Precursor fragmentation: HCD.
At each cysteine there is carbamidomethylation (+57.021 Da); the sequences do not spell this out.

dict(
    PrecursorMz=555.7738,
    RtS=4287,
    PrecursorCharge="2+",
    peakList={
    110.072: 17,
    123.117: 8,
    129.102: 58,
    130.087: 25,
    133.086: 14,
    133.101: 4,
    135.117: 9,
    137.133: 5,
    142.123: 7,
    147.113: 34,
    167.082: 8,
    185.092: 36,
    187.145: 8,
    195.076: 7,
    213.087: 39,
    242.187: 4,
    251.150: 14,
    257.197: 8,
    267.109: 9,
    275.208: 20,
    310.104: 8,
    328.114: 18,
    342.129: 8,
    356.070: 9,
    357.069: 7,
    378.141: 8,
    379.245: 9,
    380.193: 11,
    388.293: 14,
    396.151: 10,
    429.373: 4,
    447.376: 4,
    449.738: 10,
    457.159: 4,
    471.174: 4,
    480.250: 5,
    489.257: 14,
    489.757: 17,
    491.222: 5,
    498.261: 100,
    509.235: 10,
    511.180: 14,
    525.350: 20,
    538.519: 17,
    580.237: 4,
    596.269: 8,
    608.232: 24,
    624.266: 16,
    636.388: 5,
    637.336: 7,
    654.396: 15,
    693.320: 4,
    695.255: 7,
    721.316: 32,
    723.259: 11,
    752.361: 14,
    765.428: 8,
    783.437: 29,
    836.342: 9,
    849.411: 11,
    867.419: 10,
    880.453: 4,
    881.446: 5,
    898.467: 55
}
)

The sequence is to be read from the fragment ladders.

The precursor ion (m/z 555.7738, charge 2+) has a neutral mass of 1109.533 Da.

y series, C-terminal end first, starting from the mass of water plus a proton (19.018):
y1 147.113: +128.095 = K
y2 275.208: +128.095 = K
y3 388.293: +113.085 = L/I
y4 525.350: +137.057 = H
y5 654.396: +129.046 = E
y6 783.437: +129.041 = E
y7 898.467: +115.030 = D
The last y ion falls 212.07 short of MH+, which corresponds to a gap that fits D + P (order open)

b fragments, read from the N-terminus, starting with one proton (1.007):
b2 213.087: +212.080 = a gap that fits D + P (order open)
b3 328.114: +115.027 = D
b4 457.159: +129.045 = E
b6 723.259: +266.100 = a gap that fits E + H (order open)
b7 836.342: +113.083 = L/I
Step from the final b ion to the whole peptide (MH+ - H2O): 256.19 = tentatively K + K

Combined: [gap 212.080]DEEHLKK. These steps give only the mass of each gap. Read L as L or I.

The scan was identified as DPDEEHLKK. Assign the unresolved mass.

DP weighs 212.080, for the gap of 212.080.
Calculated mass 1109.535 Da; observed 1109.533 Da.

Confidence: 99%
Ion assignments:
m/z 110.072: H immonium
m/z 129.102: y1-H2O
m/z 130.087: y1-NH3
m/z 147.113: y1
m/z 185.092: a2
m/z 195.076: b2-H2O
m/z 213.087: b2
m/z 242.187: internal LK
m/z 251.150: internal HL
m/z 257.197: y2-H2O
m/z 267.109: internal EH
m/z 275.208: y2
m/z 310.104: b3-H2O
m/z 328.114: b3
m/z 342.129: internal PDE
m/z 378.141: internal EEH-H2O
m/z 379.245: internal HLK
m/z 380.193: internal EHL
m/z 388.293: y3
m/z 396.151: internal EEH
m/z 449.738: y7 2+
m/z 457.159: b4
m/z 471.174: internal PDEE
m/z 489.257: y8-H2O 2+
m/z 489.757: y8-H2O 2+ iso1
m/z 498.261: y8 2+
m/z 509.235: internal EEHL
m/z 511.180: internal DEEH
m/z 525.350: y4
m/z 608.232: internal PDEEH
m/z 636.388: y5-H2O
m/z 654.396: y5
m/z 721.316: internal PDEEHL
m/z 723.259: b6
m/z 765.428: y6-H2O
m/z 783.437: y6
m/z 836.342: b7
m/z 880.453: y7-H2O
m/z 898.467: y7